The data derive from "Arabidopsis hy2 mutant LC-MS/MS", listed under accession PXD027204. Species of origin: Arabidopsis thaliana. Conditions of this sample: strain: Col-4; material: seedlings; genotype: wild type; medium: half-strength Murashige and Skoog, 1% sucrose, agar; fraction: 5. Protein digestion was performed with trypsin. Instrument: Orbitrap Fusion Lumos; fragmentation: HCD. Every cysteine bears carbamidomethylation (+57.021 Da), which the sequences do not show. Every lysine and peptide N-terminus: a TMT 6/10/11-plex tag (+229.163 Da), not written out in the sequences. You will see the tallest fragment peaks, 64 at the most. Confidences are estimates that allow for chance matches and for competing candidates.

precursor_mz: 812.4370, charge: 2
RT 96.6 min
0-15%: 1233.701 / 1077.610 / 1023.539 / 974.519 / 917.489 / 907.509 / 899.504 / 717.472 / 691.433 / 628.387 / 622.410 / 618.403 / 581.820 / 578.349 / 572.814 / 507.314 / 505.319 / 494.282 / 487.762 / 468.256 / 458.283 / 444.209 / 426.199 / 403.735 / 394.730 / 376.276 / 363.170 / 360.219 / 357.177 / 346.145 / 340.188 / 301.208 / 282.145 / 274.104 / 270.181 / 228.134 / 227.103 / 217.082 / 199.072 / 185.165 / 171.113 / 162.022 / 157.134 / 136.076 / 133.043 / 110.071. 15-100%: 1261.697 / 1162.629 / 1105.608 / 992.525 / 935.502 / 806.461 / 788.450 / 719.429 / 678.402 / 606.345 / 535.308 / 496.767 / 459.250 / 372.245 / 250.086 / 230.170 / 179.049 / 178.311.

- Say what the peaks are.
  179.049 = y1 | 250.086 = y2 | 363.170 = y3 | 301.208 = b1 | 372.245 = b2 | 535.308 = b3 | 606.345 = b4 | 719.429 = b5 | 806.461 = b6 | 935.502 = b7 | 992.525 = b8 | 1105.608 = b9 | 1162.629 = b10 | 1261.697 = b11 | 788.450 = b6-H2O | 917.489 = b7-H2O | 974.519 = b8-H2O | 507.314 = a3 | 578.349 = a4 | 691.433 = a5 | 907.509 = a7 | 1077.610 = a9 | 1233.701 = a11 | 171.113 = int(GL) | 199.072 = int(SE-H2O) | 217.082 = int(SE) | 228.134 = int(GLG) | 270.181 = int(LGV) | 274.104 = int(SEG) | 357.177 = int(EGLG) | 133.043 = imm C(cam) | 136.076 = imm Y | 230.170 = tag ion

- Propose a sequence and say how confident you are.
  AAYALSEGLGVIAC [99%]

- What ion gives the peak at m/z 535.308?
  At m/z 535.308: b3, corresponding to the first 3 residues (AAY), charge 1+.